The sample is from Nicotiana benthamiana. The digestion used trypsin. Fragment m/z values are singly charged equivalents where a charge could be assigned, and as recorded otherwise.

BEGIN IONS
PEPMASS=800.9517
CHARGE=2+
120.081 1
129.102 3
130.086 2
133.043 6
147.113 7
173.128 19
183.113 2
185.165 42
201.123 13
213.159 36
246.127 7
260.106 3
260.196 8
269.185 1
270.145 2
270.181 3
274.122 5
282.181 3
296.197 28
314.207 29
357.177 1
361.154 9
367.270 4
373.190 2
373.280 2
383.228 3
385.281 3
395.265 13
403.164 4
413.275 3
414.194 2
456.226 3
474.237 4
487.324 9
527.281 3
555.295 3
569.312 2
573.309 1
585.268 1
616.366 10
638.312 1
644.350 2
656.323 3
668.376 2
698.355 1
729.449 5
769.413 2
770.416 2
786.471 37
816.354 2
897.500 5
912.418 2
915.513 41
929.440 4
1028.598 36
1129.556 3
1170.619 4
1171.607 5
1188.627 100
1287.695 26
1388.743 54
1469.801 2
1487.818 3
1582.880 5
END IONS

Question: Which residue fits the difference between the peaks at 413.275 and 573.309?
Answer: gap=160.034; residue=cysteine (C) with carbamidomethylation; residue mass=160.031

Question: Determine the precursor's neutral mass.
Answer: 1599.889 Da, calculated as (m/z − 1.00728) × 2.

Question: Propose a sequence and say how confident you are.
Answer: {"IVTVC(cam)LEGLENILK": 0.99}

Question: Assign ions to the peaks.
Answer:
ion	m/z
y10+	1188.63
y12+	1388.74
a2+	185.17
y8+	915.51
y7+	786.47
y9+	1028.60
b2+	213.16
b3+	314.21
b3-H2O+	296.20
y11+	1287.70
int. VT-CO	173.13
b4-H2O+	395.27
int. VT	201.12
y5+	616.37
y4+	487.32
int. TVC(cam)	361.15
y2+	260.20
y1+	147.11
int. C(cam)L-CO	246.13
imm(C(cam))	133.04
int. C(cam)L	274.12
y10-NH3+	1171.61
y8-H2O+	897.50
y6+	729.45
int. C(cam)LE	403.16
int. TVC(cam)L	474.24
y10-H2O+	1170.62
a4+	385.28
int. VC(cam)	260.11
b5-H2O+	555.30
b4+	413.28
y1-H2O+	129.10
y13+	1487.82
int. VC(cam)L	373.19
y3+	373.28
y1-NH3+	130.09
int. VT-H2O	183.11
y13-H2O+	1469.80
y11++	644.35
b6-H2O+	668.38
int. GLEN	414.19
b5+	573.31
int. LEN	357.18